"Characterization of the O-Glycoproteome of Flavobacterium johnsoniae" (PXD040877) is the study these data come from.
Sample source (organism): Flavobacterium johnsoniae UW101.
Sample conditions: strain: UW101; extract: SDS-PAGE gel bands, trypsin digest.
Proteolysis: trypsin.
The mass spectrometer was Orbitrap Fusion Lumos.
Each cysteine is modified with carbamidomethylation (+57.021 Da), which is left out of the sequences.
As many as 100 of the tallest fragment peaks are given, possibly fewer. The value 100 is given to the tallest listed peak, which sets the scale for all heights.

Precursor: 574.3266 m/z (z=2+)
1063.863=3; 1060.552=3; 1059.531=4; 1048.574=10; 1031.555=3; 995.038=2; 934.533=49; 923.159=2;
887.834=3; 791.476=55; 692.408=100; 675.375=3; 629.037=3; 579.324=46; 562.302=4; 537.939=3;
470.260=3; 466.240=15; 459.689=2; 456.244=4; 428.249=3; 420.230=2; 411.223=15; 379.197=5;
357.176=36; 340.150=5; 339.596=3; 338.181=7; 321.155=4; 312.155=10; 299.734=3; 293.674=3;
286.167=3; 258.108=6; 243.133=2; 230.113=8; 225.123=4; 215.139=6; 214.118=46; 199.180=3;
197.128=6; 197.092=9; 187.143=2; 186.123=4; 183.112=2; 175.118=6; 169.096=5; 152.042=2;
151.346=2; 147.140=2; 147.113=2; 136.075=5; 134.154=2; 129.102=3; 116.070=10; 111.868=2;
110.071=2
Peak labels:
175.12  y(1) +R
338.18  y(2) +Y
466.24  y(3) +Q
579.32  y(4) +L
692.41  y(5) +I
791.48  y(6) +V
934.53  y(7) +E[Methyl]
1048.57  y(8) +N
214.12  b(2) +VN
357.18  b(3) +E[Methyl]
456.24  b(4) +V
321.16  y(2)-NH3
562.30  y(4)-NH3
675.38  y(5)-NH3
1031.56  y(8)-NH3
197.09  b(2)-NH3
340.15  b(3)-NH3
186.12  a(2)
428.25  a(4)
215.14  int. E[Methyl]V-CO
225.12  int. E[Methyl]V-H2O
230.11  int. NE[Methyl]-CO
243.13  int. E[Methyl]V
258.11  int. NE[Methyl]
470.26  int. NE[Methyl]VI
136.08  Y immonium
Interpretation: VNE[Methyl]VILQYR
Confidence: highly likely
Modifications: methylation on E3; Monoisotopic mass: 1146.6397 Da; Intensity explained: 80%; From protein: Endonuclease/exonuclease/phosphatase (Fjoh_0074, A5FNW0); Measured neutral mass: 1146.639 Da